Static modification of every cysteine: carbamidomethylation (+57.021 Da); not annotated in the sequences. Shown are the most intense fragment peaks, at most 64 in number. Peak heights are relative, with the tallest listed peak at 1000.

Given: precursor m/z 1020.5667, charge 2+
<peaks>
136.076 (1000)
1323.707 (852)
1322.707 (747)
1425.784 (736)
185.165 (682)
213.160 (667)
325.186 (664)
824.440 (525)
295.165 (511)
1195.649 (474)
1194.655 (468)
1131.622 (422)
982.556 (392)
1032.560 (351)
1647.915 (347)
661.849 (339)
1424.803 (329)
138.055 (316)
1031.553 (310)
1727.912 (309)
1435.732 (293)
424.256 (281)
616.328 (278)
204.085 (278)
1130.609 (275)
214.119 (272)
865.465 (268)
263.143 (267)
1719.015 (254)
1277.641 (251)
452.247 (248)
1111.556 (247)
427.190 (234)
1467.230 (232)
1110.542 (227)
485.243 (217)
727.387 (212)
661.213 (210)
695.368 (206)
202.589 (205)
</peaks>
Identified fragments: 295.17 (y2 +YL) | 1424.80 (y12) | 213.16 (b2 +VL) | 616.33 (b7) | 982.56 (b10 +PLR) | 1194.66 (b12 +PD) | 1322.71 (b13 +Q) | 661.85 (b13²⁺) | 695.37 (b8-H2O) | 1727.91 (b17-H2O) | 185.17 (a2) | 325.19 (int(PLN)) | 424.26 (int(PLNV)) | 136.08 (imm Y) | 1195.65 (b12 M+1) | 1323.71 (b13 M+1)
Possible identities:
1) VLTGSGTPLRPDQPLNVYL (leaning, 80%)

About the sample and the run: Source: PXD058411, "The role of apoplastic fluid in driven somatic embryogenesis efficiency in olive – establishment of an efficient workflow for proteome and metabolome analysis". The sample was prepared from Olea europaea subsp. europaea. Conditions of this sample: strain: cultivar Galega vulgar, embryogenic line; material: conditioned culture medium (secretome). Cleavage enzyme: trypsin. Instrument | Orbitrap Exploris 240.